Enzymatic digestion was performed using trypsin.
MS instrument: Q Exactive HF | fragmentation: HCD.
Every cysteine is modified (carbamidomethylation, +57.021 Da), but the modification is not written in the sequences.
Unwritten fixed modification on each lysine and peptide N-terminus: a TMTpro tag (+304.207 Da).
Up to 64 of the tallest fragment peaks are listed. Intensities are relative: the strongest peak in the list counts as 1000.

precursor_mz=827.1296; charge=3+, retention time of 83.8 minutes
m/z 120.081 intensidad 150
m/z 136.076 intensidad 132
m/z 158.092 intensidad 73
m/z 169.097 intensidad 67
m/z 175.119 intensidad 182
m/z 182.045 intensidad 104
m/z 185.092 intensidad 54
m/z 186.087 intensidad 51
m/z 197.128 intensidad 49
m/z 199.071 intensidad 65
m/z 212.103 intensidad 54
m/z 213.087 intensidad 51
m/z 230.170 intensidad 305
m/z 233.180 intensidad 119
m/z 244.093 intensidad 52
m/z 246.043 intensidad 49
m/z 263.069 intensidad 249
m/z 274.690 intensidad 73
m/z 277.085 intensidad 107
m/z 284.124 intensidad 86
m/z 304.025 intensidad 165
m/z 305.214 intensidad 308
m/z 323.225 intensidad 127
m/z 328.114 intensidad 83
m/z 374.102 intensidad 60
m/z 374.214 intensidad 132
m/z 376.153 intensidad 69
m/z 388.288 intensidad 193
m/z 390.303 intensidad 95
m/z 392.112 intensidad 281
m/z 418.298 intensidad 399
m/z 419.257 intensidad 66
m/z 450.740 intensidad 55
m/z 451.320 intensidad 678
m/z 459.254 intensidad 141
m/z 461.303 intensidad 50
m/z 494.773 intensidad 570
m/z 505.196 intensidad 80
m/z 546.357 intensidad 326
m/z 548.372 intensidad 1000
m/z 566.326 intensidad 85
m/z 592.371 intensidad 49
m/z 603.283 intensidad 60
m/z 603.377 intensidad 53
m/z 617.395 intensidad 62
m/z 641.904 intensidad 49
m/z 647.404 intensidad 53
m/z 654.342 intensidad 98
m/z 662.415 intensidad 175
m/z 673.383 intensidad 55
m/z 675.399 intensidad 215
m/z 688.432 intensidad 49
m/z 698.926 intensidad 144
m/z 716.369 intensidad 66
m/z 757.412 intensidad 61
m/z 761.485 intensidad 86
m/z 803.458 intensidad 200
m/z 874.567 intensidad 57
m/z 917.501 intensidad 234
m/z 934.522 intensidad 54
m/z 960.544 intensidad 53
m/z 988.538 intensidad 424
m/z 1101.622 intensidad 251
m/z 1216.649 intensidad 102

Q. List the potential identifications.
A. LQEQNAIDM[Oxidation]EIIVNPK
Estimated confidence: high, 99%

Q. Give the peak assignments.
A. 451.32 -> y1, 548.37 -> y2, 274.69 -> y2^2, 662.42 -> y3, 761.49 -> y4, 874.57 -> y5, 418.30 -> b1, 546.36 -> b2, 675.40 -> b3, 803.46 -> b4, 917.50 -> b5, 988.54 -> b6, 1101.62 -> b7, 1216.65 -> b8, 390.30 -> a1, 647.40 -> a3, 960.54 -> a6, 158.09 -> internal-NA-CO, 186.09 -> internal-NA, 212.10 -> internal-NP, 263.07 -> internal-DM[Oxidation], 277.09 -> internal-M[Oxidation]E, 374.10 -> internal-DM[Oxidation]E-H2O, 376.15 -> internal-IDM[Oxidation], 392.11 -> internal-DM[Oxidation]E, 505.20 -> internal-IDM[Oxidation]E, 305.21 -> tag ion